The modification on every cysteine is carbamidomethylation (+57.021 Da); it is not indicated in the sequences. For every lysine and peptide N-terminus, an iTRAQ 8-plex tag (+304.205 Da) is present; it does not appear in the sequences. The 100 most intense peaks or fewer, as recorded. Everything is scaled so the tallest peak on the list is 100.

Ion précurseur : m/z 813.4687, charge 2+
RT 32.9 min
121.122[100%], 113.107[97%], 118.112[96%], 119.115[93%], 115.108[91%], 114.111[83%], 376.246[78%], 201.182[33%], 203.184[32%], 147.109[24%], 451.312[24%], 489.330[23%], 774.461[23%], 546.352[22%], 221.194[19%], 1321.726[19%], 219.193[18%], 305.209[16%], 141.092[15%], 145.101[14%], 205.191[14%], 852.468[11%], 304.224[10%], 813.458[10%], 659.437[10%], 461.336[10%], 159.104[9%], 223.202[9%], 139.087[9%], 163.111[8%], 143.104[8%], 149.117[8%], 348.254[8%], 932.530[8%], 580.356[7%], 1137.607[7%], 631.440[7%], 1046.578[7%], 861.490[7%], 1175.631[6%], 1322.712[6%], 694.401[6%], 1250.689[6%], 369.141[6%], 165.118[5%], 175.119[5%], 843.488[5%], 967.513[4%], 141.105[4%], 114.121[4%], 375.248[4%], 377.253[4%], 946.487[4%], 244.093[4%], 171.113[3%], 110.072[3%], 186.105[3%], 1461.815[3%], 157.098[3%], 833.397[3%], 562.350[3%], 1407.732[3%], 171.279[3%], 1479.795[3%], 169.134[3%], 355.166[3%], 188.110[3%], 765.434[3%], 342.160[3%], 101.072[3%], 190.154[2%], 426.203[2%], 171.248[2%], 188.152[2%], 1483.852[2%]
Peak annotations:
451.312 → y1 +K
580.356 → y2 +E
694.401 → y3 +N
765.434 → y4 +A
852.468 → y5 +S
1137.607 → y8 +GLD
1250.689 → y9 +L
376.246 → b1 +A
489.330 → b2 +L
546.352 → b3 +G
659.437 → b4 +L
774.461 → b5 +D
861.490 → b6 +S
932.530 → b7 +A
1046.578 → b8 +N
1175.631 → b9 +E
562.350 → y2-H2O
843.488 → b6-H2O
348.254 → a1
461.336 → a2
631.440 → a4
171.113 → internal LG
244.093 → internal NE
305.209 → cleaved tag
113.107 → reporter
114.111 → reporter
114.121 → reporter
115.108 → reporter
118.112 → reporter
119.115 → reporter
121.122 → reporter
Candidates, best first:
1) ALGLDSANEK - 0.99
Mods: only the fixed ones
Monoisotopic mass: 1624.9246 Da
Explained intensity: 71%
Bond coverage: 9 of 9
Protein's organism: Capra hircus
Observed mass: 1624.923 Da
Residues whose order the peaks leave open: none

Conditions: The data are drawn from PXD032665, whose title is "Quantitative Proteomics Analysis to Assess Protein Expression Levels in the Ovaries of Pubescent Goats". This one is from Capra hircus. Protein digestion was performed with trypsin. Run on Q Exactive HF.